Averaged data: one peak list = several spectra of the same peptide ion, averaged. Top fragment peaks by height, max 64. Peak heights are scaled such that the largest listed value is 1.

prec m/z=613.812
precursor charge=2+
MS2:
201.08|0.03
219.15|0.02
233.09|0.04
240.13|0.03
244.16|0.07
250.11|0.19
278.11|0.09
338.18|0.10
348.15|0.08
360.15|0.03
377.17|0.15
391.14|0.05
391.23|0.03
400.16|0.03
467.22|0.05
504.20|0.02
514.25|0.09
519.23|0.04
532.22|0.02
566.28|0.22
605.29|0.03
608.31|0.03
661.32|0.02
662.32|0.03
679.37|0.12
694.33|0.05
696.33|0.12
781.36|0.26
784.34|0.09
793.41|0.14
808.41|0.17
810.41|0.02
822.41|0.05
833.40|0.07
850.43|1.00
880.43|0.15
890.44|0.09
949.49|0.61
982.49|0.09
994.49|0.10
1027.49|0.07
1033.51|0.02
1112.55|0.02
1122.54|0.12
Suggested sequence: NYVGNIVEYR
How sure: 99%
Modified residues: none
Calculated monoisotopic mass: 1225.6091 Da
Cleavages seen: 8 of 9
Residues whose order the peaks leave open: Y9-R10
Ions assigned: 250.11 a2, 278.11 b2, 338.18 y2, 360.15 b3-17, 377.17 b3, 467.22 y3, 566.28 y4, 605.29 precursor-17^2+, 661.32 b6, 679.37 y5, 793.41 y6, 833.40 y7-17, 850.43 y7, 949.49 y8, 1112.55 y9

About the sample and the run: The material is from Zea mays. Fragmented using CID.